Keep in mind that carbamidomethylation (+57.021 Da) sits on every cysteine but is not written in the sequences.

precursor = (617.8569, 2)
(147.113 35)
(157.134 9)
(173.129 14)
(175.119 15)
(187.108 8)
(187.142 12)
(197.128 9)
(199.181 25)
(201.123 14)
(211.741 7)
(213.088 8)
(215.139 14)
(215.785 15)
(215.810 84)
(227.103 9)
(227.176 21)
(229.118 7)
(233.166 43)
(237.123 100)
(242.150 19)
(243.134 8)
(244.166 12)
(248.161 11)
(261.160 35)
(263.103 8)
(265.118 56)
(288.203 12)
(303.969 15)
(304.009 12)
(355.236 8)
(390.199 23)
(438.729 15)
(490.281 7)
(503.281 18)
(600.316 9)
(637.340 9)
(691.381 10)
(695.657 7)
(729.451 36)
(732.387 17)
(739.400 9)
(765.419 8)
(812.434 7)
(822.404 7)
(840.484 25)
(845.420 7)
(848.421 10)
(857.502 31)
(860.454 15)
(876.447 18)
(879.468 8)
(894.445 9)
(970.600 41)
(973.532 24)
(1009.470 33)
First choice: TYIQLLINEK (prob. 99%)
Modifications: none; Formula: C57H95N13O17; Matched intensity: 36%; Cleavages seen: 6 of 9; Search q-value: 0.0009; From protein: Nuclear pore complex protein (NUP107, E1BDU0); Position in protein: 575-584; Order not shown by the fragments: T1-Y2, N8-E9
Peak labels:
147.113  y1
237.123  a2
265.118  b2
355.236  IQL internal
390.199  y3
503.281  y4
729.451  y6
840.484  y7-NH3
857.502  y7
970.600  y8

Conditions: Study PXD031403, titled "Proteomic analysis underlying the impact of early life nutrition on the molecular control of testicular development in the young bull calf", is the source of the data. The sample analysed here came from Bos taurus. Recorded for this sample: material: testes parenchyma. Proteolysis: trypsin. Instrument: Q Exactive (fragmentation by HCD).